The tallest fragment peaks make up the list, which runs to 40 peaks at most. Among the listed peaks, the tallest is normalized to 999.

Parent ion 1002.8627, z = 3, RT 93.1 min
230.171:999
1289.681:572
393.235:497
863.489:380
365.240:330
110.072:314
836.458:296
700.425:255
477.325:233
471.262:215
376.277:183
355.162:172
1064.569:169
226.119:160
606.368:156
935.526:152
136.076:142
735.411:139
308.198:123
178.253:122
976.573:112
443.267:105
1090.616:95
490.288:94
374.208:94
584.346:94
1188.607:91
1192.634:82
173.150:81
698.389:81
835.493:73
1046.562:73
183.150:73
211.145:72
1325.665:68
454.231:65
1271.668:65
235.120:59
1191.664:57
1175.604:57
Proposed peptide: (tmt)-YPPLYINTQFNHPQEVTEETK(tmt)
Certainty: 0.99
Mods: a TMT 6/10/11-plex tag on the N-terminus and a TMT 6/10/11-plex tag on K21
Calculated mass: 3005.5540 Da
Precursor mass error: +4.1 ppm
Share of listed intensity explained: 93%
Bonds covered: 16 of 20
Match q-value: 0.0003
Taxon: Desulfitobacterium hafniense
Order not fixed by the main ion series: P3-L4, Q9-H12
Fragment ions:
mz,ion
230.171,whole tag
1289.681,y9
393.235,b1
863.489,b5
365.240,a1
110.072,imm. H
836.458,y5
700.425,b4
477.325,y2
471.262,int. PPLY
376.277,y1
355.162,int. PQE
1064.569,y7
226.119,int. PQ
606.368,y3
935.526,y6
136.076,imm. Y
735.411,y4
308.198,int. PPL
976.573,b6
1090.616,b7
490.288,b2
374.208,int. PLY
584.346,int. PPLYI
1192.634,y8
698.389,int. PPLYIN
835.493,a5
1046.562,y7-H2O
183.150,int. PL-CO
211.145,int. PL
454.231,int. PQEV
1271.668,y9-H2O
235.120,int. HP
1191.664,b8
1175.604,y8-NH3

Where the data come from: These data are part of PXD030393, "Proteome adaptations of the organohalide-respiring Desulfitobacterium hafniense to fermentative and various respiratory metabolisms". Biological source: Desulfitobacterium hafniense DCB-2. The sample: strain: DCB-2; material: cells; extract: OFF-Gel peptide fraction; fraction: 03. Proteins were proteolysed with trypsin. Instrument and fragmentation method: Orbitrap Fusion Lumos, HCD.